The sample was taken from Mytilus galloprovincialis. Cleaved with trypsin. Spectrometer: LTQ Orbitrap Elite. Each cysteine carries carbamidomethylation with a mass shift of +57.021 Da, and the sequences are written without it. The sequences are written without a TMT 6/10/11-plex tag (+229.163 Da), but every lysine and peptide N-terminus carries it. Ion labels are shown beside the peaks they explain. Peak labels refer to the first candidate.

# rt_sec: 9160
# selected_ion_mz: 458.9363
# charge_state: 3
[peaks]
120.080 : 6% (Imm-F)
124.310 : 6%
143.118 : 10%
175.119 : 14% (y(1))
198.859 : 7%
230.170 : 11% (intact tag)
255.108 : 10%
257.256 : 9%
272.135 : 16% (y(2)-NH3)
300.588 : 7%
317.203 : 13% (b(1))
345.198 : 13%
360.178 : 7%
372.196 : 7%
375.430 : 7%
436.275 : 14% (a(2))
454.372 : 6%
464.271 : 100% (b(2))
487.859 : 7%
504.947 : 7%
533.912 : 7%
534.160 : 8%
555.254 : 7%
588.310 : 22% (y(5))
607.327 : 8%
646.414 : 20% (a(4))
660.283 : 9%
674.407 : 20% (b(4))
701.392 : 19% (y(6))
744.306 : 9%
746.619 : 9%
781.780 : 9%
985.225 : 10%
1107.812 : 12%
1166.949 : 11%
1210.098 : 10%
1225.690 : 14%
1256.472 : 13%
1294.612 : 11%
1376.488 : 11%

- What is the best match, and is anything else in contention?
    SFPLLEAVNR (0.99)